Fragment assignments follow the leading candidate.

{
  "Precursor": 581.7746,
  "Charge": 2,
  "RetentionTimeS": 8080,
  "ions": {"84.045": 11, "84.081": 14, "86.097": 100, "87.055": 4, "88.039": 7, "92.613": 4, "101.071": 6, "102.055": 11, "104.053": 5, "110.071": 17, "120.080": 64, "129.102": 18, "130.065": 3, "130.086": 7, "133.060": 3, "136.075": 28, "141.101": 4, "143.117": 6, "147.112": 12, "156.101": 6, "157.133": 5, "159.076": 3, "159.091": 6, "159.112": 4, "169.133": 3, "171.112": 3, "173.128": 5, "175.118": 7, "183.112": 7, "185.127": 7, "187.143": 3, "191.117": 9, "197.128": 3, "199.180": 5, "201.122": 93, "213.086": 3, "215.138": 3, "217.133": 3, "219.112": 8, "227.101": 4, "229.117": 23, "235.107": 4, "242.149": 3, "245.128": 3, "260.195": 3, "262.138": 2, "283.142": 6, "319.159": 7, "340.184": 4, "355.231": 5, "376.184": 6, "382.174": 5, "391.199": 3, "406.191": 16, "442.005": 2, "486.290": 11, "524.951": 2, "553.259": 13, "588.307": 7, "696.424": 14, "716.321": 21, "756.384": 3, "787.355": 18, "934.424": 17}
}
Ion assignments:
84.08 → imm(K-17)
86.10 → imm(L/I)
88.04 → a(1)
120.08 → imm(F)
129.10 → y(1)-18
130.09 → y(1)-17
136.08 → imm(Y)
147.11 → y(1)
191.12 → int FA-28
201.12 → a(2)
219.11 → int FA
229.12 → b(2)
235.11 → int AY
262.14 → y(2)
319.16 → y(3)
376.18 → b(3)
382.17 → int FAY
406.19 → y(4)
553.26 → y(5)
716.32 → y(6)
787.36 → y(7)
934.42 → y(8)
Proposed peptide: DIFAYFSGDK
Confidence: near certain
Other contenders: nothing close
Mods: none
Theoretical neutral mass: 1161.5342 Da
Precursor mass error: +0.3 ppm
Intensity explained: 69%
Bonds covered: 8 of 9
Residues the ladder does not order: D1-I2

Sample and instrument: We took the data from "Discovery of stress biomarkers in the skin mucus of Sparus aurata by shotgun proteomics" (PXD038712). This sample is of Sparus aurata origin. Gilthead seabream were exposed to mild and more intense levels of different stressors (overcrowding, repeated net-handling, hypoxia) in triplicate tanks, with four fish per tank sampled. Skin mucus proteomes were profiled by shotgun proteomics to find minimally invasive stress biomarkers and stress-related pathway changes. Conditions of this sample: material: skin mucus; treatment: hypoxia. The protease used was trypsin. Which instrument? Q Exactive.